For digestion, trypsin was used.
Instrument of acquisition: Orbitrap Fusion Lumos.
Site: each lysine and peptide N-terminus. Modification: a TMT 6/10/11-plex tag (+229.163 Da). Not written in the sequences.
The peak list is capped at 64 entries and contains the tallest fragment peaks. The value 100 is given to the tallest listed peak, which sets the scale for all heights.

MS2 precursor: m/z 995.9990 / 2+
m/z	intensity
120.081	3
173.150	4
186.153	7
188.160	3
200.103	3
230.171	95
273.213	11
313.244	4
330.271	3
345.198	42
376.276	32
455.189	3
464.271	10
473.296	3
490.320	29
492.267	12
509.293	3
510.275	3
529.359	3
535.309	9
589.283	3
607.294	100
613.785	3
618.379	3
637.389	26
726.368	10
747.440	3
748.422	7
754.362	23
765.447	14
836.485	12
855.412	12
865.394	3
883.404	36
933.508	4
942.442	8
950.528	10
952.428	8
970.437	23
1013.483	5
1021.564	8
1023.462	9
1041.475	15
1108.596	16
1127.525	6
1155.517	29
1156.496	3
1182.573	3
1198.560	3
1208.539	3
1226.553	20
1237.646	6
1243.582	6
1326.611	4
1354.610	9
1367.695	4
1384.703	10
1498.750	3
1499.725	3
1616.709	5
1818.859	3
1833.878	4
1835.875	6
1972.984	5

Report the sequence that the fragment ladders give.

Precursor: m/z 995.9990; charge: 2+; neutral mass: 1989.983 Da.

In the y series, reading runs from the C-terminus and begins at water plus a proton (19.018):
y1 376.276: +357.258 = K(+229.16)
y2 490.320: +114.044 = N
y3 637.389: +147.069 = F
y4 765.447: +128.058 = Q
y5 836.485: +71.038 = A
y6 950.528: +114.043 = N
y7 1021.564: +71.036 = A
y8 1108.596: +87.032 = S
y9 1237.646: +129.050 = E
y10 1384.703: +147.057 = F
y11 1499.725: +115.022 = D
Delta mass, final y ion to intact peptide (MH+): 491.27 = a gap (could be D + F, after taking off the terminal +229.16, in either order)

For the b series, read from the N-terminus and start from a proton (1.007):
b1 345.198: +344.191 = D with the terminal +229.16
b2 492.267: +147.069 = F
b3 607.294: +115.027 = D
b4 754.362: +147.068 = F
b5 883.404: +129.042 = E
b6 970.437: +87.033 = S
b7 1041.475: +71.038 = A
b8 1155.517: +114.042 = N
b9 1226.553: +71.036 = A
b10 1354.610: +128.057 = Q
Taking water and the last b ion from MH+ leaves 618.37 = a gap, not read here

Record: peptide DFDFESANAQFNK, matched; mass 1989.984 Da, calculated.

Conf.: confident
Assignments: 607.294 (b3); 230.171 (cleaved tag); 345.198 (b1); 883.404 (b5); 376.276 (y1); 490.320 (y2); 1155.517 (b8); 637.389 (y3); 970.437 (b6); 754.362 (b4); 1226.553 (b9); 1108.596 (y8); 1041.475 (b7); 765.447 (y4); 855.412 (a5); 492.267 (b2); 836.485 (y5); 950.528 (y6); 1384.703 (y10); 464.271 (a2); 726.368 (a4); 1354.610 (b10); 1023.462 (b7-H2O); 952.428 (b6-H2O); 942.442 (a6); 1021.564 (y7); 748.422 (y4-NH3); 1237.646 (y9); 1127.525 (a8); 1013.483 (a7); 933.508 (y6-NH3); 1326.611 (a10); 1198.560 (a9); 747.440 (y4-H2O); 1499.725 (y11); 473.296 (y2-NH3); 589.283 (b3-H2O); 1208.539 (b9-H2O); 865.394 (b5-H2O); 120.081 (Imm-F); 200.103 (int AQ)